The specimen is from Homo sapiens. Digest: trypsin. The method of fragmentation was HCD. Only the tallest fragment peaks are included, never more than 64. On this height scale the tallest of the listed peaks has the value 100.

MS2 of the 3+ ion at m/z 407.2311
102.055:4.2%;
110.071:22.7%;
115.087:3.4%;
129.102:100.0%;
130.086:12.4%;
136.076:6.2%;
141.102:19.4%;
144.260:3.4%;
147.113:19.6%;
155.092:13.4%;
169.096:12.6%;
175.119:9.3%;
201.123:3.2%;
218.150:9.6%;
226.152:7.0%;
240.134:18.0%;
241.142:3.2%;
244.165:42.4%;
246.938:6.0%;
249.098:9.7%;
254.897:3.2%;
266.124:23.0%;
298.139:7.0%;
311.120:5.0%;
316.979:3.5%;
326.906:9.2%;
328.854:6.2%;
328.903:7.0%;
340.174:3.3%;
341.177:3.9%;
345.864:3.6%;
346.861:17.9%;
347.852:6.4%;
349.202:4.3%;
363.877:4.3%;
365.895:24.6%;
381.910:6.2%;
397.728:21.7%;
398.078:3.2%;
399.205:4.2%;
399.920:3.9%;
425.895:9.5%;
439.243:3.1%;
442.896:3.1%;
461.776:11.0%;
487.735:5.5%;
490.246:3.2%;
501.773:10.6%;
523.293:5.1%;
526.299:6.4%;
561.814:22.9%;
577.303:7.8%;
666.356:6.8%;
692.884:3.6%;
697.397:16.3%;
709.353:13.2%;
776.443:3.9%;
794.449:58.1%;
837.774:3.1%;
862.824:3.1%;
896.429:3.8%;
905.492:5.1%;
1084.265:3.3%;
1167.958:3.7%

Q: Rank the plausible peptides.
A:
- PAEKPPRPEAK	0.99

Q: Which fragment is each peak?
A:
102.055 → imm. E
129.102 → y_1-H2O
130.086 → y_1-NH3
141.102 → a_2
147.113 → y_1
169.096 → b_2
201.123 → y_2-NH3
218.150 → y_2
298.139 → b_3
349.202 → y_6++
397.728 → y_7++
461.776 → y_8++
501.773 → b_9++
523.293 → b_5
526.299 → y_9++
561.814 → y_10++
697.397 → y_6
776.443 → b_7
794.449 → y_7

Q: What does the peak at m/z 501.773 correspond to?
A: The peak at m/z 501.773 is the ion b_9++, which here means the first 9 residues (PAEKPPRPE), charge 2+.

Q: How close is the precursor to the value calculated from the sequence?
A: That is an error of -0.5 ppm, since the calculated m/z is 407.2313.

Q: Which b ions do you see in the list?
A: b2, b3, b5, b7 and b9.

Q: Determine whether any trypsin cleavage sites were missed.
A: The peptide contains none.